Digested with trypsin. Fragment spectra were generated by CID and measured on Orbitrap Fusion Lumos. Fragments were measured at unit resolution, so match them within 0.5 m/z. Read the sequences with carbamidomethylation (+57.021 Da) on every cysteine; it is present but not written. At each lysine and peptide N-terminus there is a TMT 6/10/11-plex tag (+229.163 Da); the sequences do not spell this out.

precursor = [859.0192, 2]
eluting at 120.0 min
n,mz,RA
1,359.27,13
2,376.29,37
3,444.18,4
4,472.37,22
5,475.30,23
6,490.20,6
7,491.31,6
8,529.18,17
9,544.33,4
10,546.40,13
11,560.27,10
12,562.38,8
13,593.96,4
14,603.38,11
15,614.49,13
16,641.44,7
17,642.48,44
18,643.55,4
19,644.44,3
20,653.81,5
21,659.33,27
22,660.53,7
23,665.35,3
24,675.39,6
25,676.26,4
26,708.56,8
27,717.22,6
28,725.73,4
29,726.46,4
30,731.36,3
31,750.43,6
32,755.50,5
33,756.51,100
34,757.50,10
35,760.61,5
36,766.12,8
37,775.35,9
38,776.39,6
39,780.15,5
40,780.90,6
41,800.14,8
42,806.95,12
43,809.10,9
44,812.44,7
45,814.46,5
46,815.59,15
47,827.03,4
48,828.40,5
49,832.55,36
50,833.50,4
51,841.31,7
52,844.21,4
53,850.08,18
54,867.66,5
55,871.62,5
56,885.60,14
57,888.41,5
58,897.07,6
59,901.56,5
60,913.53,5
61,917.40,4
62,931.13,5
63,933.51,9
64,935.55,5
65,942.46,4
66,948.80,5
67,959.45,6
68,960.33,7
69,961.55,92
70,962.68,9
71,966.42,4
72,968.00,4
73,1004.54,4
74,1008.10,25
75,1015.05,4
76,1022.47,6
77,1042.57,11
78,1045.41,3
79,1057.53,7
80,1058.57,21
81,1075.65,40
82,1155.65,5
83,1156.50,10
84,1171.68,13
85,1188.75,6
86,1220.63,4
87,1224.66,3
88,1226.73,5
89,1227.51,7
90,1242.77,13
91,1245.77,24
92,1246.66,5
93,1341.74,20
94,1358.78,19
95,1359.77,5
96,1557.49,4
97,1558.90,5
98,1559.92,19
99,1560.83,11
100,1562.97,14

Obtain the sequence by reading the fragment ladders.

Precursor (2+) at m/z 859.0192: neutral mass 1716.024 Da.

y ladder as read from the C-terminus, with water plus a proton (19.018) as the base:
y1 376.29: +357.27 = K(+229.16)
y2 475.30: +99.01 = V
y3 546.40: +71.10 = A
y5 756.51: +210.11 = a gap that could be L/I + P
y6 885.60: +129.09 = E
y ion 1075.65: +190.05 = residues not identified by this step
y ion 1188.75: +113.10 = L/I
y ion 1245.77: +57.02 = G
y ion 1358.78: +113.01 = L/I
Delta (MH+ - last y): 358.25 = E with the terminal +229.16

The b-ion series, read from the N-terminus, with a start of 1.007 (one proton):
b1 359.27: +358.26 = E with the terminal +229.16
b2 472.37: +113.10 = L/I
b4 642.48: +170.11 = a gap that could be A + V, or G + L/I
b ion 832.55: +190.07 = residues not identified by this step
b ion 961.55: +129.00 = E
b ion 1058.57: +97.02 = P
b ion 1171.68: +113.11 = L/I
b ion 1242.77: +71.09 = A
b ion 1341.74: +98.97 = V
From the last b ion to the whole peptide (MH+, less water): 357.28 = K(+229.16)

These singly charged ions give only part of the sequence: ELGL<190.07>EPLAVK. Read L as L or I.

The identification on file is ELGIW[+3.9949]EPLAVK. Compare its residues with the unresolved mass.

The gap of 190.07 is W[+3.9949], calculated 190.074.
Total: 1716.023 Da calculated, 1716.024 Da from the precursor.

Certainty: high, 90%
Ions assigned: y(5) at 756.51 | b(6) at 961.55 | b(4) at 642.48 | y(7) at 1075.65 | y(1) at 376.29 | b(5) at 832.55 | y(9) at 1245.77 | y(2) at 475.30 | b(2) at 472.37 | b(7) at 1058.57 | b(10) at 1341.74 | y(10) at 1358.78 | precursor-H2O^2 at 850.08 | y(6) at 885.60 | b(1) at 359.27 | b(9) at 1242.77 | b(8) at 1171.68 | y(3) at 546.40 | a(4) or y(9)-H2O^2 at 614.49 | y(5)+i at 757.50 | b(6)+i at 962.68 | a(6) at 933.51 | y(4)-H2O at 641.44 | y(8) at 1188.75 | y(6)-H2O at 867.66 | y(9)+i at 1246.66 | y(10)+i at 1359.77 | b(5)-H2O at 814.46 | b(5)+i at 833.50 | b(4)+i at 643.55 | b(9)-H2O at 1224.66